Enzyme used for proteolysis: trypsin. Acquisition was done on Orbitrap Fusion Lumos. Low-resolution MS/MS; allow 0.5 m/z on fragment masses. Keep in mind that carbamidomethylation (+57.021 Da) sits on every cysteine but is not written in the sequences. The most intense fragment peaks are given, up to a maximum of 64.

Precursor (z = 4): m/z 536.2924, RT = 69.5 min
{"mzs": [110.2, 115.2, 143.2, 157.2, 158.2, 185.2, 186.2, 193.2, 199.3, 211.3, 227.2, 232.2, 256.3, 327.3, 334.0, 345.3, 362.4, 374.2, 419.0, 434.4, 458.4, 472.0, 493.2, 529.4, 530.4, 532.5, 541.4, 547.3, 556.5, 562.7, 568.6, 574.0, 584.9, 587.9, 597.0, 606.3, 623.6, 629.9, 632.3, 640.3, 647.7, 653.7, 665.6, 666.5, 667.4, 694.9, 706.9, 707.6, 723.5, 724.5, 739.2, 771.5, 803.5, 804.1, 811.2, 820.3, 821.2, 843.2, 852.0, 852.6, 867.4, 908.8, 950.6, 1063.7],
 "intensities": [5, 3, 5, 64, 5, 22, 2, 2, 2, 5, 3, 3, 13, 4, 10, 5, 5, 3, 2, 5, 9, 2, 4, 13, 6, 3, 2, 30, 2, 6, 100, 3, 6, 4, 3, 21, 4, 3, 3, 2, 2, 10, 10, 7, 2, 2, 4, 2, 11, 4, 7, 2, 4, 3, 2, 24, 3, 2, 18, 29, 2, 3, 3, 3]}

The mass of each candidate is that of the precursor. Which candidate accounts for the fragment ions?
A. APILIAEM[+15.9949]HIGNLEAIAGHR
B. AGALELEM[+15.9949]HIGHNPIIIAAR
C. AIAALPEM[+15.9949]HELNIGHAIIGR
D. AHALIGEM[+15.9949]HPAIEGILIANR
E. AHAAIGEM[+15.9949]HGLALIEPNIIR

C, that is, AIAALPEM[+15.9949]HELNIGHAIIGR. Matched b and y ions by option: 4 for A, 6 for B, 28 for C, 0 for D and 4 for E.

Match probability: 99%
Ion assignments:
- imm(H), 110.2
- a2 or y1-H2O, 157.2
- b2, 185.2
- y2, 232.2
- b3, 256.3
- y6^2 or b7^2, 334.0
- y3, 345.3
- y7^2, 362.4
- y8^2, 419.0
- y4, 458.4
- y5, 529.4
- y5 isotope, 530.4
- y15^3, 568.6
- y16^3, 606.3
- y18^3 or b12^2, 653.7
- y12^2, 665.6
- y7, 723.5
- y7 isotope, 724.5
- y14^2, 803.5
- y15^2, 852.0
- y16^2, 908.8
- y10, 1063.7